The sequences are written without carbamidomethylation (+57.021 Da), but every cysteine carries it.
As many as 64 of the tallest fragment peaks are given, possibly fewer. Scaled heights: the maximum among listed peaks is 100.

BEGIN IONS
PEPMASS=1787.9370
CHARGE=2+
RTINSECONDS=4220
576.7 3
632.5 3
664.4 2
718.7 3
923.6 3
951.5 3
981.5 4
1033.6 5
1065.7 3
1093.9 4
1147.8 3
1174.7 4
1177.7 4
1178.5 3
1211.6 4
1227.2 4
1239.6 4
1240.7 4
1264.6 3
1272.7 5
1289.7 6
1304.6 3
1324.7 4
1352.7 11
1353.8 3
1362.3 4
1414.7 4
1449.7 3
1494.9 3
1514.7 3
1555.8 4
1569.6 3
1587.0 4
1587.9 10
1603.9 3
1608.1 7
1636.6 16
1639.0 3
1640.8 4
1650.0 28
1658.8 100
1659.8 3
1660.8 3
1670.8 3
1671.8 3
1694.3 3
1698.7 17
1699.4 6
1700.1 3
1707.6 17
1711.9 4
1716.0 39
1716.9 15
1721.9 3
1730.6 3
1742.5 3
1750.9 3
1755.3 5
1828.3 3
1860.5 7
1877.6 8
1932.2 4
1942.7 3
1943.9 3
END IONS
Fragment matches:
- 1289.7: y11
- 1587.0: y14
- 1716.0: y15
- 1932.2: y17
- 1608.1: y28 2+
- 1658.8: y29 2+
- 664.4: b6
- 1239.6: b11
- 1352.7: b12
- 1449.7: b13
- 1272.7: y11-NH3
- 1211.6: a11
- 1324.7: a12
- 1240.7: b11 isotope
- 1353.8: b12 isotope
- 1716.9: y15 isotope
Proposed peptide: SGN(+0.98)TFRPEVHLLPPPSEELALNELVTLTCLAR
Conf.: 85%
Other contenders: none of these, 15%
Precursor error: +2.6 ppm; Share of listed intensity explained: 47%; Backbone bonds with an ion: 10 of 31; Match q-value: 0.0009; Order not fixed by the main ion series: S1-N3, F5-R6, P7-L11, S16-E17, L19-L21, N22-R32

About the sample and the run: The sample was prepared from Homo sapiens. Cleaved with trypsin. Mass spectrometer: LTQ Orbitrap Velos. Fragmentation method: CID. Fragment masses are of low resolution, good to about 0.5 m/z.